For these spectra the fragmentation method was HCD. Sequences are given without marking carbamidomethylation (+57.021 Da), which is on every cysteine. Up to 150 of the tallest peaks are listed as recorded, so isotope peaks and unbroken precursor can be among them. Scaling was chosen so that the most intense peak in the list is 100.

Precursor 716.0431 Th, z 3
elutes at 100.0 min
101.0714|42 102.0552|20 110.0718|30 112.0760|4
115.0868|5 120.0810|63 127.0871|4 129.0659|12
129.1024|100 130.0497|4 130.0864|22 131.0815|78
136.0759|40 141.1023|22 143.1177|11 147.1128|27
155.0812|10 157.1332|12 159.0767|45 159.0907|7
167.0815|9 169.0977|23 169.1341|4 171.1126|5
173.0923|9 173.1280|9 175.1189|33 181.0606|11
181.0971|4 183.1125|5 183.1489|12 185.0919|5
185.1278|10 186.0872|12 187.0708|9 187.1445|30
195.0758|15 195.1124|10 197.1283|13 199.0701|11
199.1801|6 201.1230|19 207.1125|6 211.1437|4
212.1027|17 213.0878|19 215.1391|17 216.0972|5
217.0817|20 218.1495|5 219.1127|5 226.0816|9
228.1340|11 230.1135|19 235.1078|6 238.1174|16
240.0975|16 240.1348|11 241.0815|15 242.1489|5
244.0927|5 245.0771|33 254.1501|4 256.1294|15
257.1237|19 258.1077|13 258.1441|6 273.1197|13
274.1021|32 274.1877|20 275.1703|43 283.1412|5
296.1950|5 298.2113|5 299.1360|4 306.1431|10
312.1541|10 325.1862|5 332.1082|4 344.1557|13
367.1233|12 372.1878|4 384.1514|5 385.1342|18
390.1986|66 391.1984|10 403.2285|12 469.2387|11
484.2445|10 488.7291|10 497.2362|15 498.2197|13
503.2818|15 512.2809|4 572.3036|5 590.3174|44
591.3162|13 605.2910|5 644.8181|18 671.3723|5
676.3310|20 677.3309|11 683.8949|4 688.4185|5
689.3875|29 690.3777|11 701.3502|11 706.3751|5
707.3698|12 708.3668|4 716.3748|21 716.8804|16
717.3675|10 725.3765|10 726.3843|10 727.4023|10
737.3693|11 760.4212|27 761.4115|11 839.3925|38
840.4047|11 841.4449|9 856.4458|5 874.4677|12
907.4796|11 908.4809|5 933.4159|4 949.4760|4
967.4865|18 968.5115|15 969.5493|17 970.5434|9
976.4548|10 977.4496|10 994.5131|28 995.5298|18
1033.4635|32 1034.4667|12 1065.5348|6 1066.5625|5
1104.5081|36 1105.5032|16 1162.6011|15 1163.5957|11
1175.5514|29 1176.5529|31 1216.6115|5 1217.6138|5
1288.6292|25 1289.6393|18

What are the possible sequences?
QESGLKVNQPASFAVSLN[Deamidated]GAK
Probability correct: 0.99

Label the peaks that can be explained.
101.0714 (a1), 102.0552 (Imm-E), 120.0810 (Imm-F), 129.1024 (y1-H2O), 130.0864 (y1-NH3), 147.1128 (y1), 201.1230 (y2-NH3), 218.1495 (y2), 230.1135 (a2), 238.1174 (int PAS-H2O), 240.0975 (b2-H2O), 241.0815 (b2-NH3), 244.0927 (int N[Deamidated]GA), 256.1294 (int PAS), 258.1077 (b2), 258.1441 (y3-NH3), 274.1021 (int ESG), 275.1703 (y3), 306.1431 (int ASF), 372.1878 (y4-H2O), 384.1514 (b4-H2O), 385.1342 (b4-NH3), 390.1986 (y4), 391.1984 (y4 13C), 484.2445 (b9-NH3²⁺), 497.2362 (b5-H2O), 498.2197 (b5-NH3), 503.2818 (y5), 572.3036 (y6-H2O), 590.3174 (y6), 591.3162 (y6 13C), 671.3723 (y7-H2O), 689.3875 (y7), 725.3765 (b7-NH3), 760.4212 (y8), 856.4458 (b8), 907.4796 (y9), 908.4809 (y9 13C), 967.4865 (b9-NH3), 994.5131 (y10), 1162.6011 (y12), 1163.5957 (y12 13C)

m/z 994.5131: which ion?
m/z 994.5131 is identified as y10, representing the last 10 residues (SFAVSLNGAK), charge 1+.

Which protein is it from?
Filamin-A (FLNA, P21333), residues 2341 to 2361.